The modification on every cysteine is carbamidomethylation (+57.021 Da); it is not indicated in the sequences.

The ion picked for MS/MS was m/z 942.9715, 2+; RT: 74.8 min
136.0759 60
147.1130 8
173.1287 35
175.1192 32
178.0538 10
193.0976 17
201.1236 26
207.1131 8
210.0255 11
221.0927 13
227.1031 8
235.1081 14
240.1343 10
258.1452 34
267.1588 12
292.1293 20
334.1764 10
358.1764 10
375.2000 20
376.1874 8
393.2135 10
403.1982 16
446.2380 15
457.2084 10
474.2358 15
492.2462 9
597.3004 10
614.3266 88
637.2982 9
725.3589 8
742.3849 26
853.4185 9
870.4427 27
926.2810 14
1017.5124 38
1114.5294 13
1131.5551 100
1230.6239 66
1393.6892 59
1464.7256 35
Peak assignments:
175.1192	y1 +R
375.2000	y3 +AE
446.2380	y4 +A
614.3266	y6 +PA
742.3849	y7 +Q
870.4427	y8 +Q
1017.5124	y9 +F
1131.5551	y10 +N
1230.6239	y11 +V
1393.6892	y12 +Y
1464.7256	y13 +A
201.1236	b2 +SL
258.1452	b3 +G
492.2462	b5 +YA
358.1764	y3-NH3
597.3004	y6-NH3
725.3589	y7-NH3
853.4185	y8-NH3
1114.5294	y10-NH3
240.1343	b3-H2O
403.1982	b4-H2O
474.2358	b5-H2O
637.2982	b6-H2O
173.1287	a2
193.0976	internal-GY-CO
207.1131	internal-YA-CO
221.0927	internal-GY
235.1081	internal-YA
292.1293	internal-GYA
334.1764	internal-LGY
136.0759	imm(Y)
Candidates, best first: {"SLGYAYVNFQQPAAAER": 0.99}
Mods: none | Formula: C85H125N23O26 | Explained intensity: 90% | Backbone bonds with an ion: 13 of 16 | Observed mass: 1883.928 Da | Order not shown by the fragments: S1-L2, P12-A13, A15-E16

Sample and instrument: Experimental condition: organism: Montipora capitata; material: coral tissue and skeletal matrix. The digesting enzyme was trypsin. Peptides were fragmented with HCD and the spectra were recorded on Q Exactive.